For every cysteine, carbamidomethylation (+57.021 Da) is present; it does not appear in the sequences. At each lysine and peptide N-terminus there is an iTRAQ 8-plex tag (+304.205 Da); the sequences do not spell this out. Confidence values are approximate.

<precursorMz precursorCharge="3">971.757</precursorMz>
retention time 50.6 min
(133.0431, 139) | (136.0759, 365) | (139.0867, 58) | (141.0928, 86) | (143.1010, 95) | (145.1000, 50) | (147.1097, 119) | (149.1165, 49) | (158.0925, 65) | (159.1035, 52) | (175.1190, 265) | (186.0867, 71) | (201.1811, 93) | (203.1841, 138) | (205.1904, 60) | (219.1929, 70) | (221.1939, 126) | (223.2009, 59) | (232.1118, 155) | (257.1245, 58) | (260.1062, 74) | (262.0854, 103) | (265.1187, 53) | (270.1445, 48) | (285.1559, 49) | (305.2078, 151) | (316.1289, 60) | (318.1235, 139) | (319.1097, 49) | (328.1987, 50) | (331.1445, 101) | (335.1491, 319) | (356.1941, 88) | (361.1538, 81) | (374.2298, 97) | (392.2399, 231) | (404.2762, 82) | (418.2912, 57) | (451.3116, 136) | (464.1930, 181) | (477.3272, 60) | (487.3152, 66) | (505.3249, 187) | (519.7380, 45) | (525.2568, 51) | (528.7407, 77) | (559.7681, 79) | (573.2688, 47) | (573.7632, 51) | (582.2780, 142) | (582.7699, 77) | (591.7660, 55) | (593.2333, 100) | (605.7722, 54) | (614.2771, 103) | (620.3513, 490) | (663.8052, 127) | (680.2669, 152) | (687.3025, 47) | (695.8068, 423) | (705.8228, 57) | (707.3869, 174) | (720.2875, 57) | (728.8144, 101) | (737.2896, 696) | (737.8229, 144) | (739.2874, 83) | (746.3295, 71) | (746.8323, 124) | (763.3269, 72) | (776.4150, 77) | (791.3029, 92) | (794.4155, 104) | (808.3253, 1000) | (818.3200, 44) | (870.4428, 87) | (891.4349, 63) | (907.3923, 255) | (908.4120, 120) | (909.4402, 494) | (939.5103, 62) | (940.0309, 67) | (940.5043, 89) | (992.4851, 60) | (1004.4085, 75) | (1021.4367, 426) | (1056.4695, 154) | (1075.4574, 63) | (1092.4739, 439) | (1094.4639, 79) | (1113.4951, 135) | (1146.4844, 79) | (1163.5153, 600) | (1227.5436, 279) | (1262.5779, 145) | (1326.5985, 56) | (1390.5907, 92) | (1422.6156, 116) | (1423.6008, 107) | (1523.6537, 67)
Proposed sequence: SLDSSDM(ox)GNYTCVAANVAGSEECR (almost certain, 99%)
Modified residues: oxidation on M7
Explained intensity: 67%
Backbone bonds with an ion: 23 of 23
Peptide ends: one end was not made by the enzyme
Peak assignments: 175.1190 y1+; 335.1491 y2+; 464.1930 y3+; 593.2333 y4+; 680.2669 y5+; 737.2896 y6+; 808.3253 y7+; 907.3923 y8+; 1021.4367 y9+; 1092.4739 y10+; 1163.5153 y11+; 1262.5779 y12+; 1422.6156 y13+; 1523.6537 y14+; 392.2399 b1+; 505.3249 b2+; 620.3513 b3+; 707.3869 b4+; 794.4155 b5+; 909.4402 b6+; 1056.4695 b7+; 1113.4951 b8+; 1227.5436 b9+; 1390.5907 b10+; 158.0925 y1-NH3+; 318.1235 y2-NH3+; 791.3029 y7-NH3+; 1004.4085 y9-NH3+; 1075.4574 y10-NH3+; 1146.4844 y11-NH3+; 487.3152 b2-H2O+; 776.4150 b5-H2O+; 891.4349 b6-H2O+; 992.4851 b7-CH4SO+; 477.3272 a2+; 186.0867 int AN; 232.1118 int CV-CO; 257.1245 int AAN; 260.1062 int CV; 262.0854 int TC; 265.1187 int YT; 285.1559 int ANV; 331.1445 int CVA; 356.1941 int VAAN; 361.1538 int TCV; 133.0431 imm(C(cam)); 136.0759 imm(Y)

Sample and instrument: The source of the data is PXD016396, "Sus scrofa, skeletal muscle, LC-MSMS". Organism: Sus scrofa domesticus. Conditions of this sample: run type: fraction series; strain: Duroc x Landrace x Large White crossbred; material: longissimus dorsi skeletal muscle; multiplexed diets: control (1.31% lysine), lysine deficiency (0.83% lysine), lysine rescue, pooled reference; fraction: 8. Proteolysis was carried out with trypsin. Fragmentation was carried out by HCD, with Orbitrap Fusion as the instrument.